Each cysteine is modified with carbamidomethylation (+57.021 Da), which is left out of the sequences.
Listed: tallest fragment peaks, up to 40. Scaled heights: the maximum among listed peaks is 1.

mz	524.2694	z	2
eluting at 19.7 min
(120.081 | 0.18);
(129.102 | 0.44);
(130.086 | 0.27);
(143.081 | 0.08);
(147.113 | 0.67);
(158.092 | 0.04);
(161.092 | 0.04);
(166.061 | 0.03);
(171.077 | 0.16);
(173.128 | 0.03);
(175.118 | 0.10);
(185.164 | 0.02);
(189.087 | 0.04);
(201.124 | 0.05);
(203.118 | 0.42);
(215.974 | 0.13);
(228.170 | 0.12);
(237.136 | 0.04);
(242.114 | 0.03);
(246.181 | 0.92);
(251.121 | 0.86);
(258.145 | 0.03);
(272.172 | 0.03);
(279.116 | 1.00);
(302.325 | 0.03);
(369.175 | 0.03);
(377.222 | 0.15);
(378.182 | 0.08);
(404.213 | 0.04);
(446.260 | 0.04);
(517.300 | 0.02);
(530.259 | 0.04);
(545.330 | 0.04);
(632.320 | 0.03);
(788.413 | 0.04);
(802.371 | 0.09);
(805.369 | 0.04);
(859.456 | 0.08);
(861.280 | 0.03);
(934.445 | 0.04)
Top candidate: LSNTDLEQK
Estimated confidence: firm
Other candidates: nothing close
Mods: none | Molecular formula: C43H74N12O18 | Mass error: -0.1 ppm | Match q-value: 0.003 | From protein: Potassium-transporting ATPase alpha chain 2 (Atp12a, Q9Z1W8) | Organism: Mus musculus | Observed mass: 1046.524 Da | Residues whose order the peaks leave open: N3-T4, E7-Q8
Assignments: 129.102 y1-H2O; 130.086 y1-NH3; 147.113 y1; 173.128 a2; 201.124 b2; 258.145 y2-NH3; 404.213 y3; 517.300 y4; 632.320 y5; 934.445 y8

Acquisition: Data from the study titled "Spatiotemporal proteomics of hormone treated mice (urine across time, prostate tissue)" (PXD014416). The sample analysed here came from Mus musculus. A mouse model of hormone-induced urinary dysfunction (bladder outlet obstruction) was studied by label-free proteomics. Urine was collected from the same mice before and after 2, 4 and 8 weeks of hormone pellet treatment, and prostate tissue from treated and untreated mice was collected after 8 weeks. Recorded for this sample: material: prostate; treatment: untreated; time: 8 weeks. Proteolysis was carried out with trypsin. Spectra were recorded on Q Exactive using HCD fragmentation.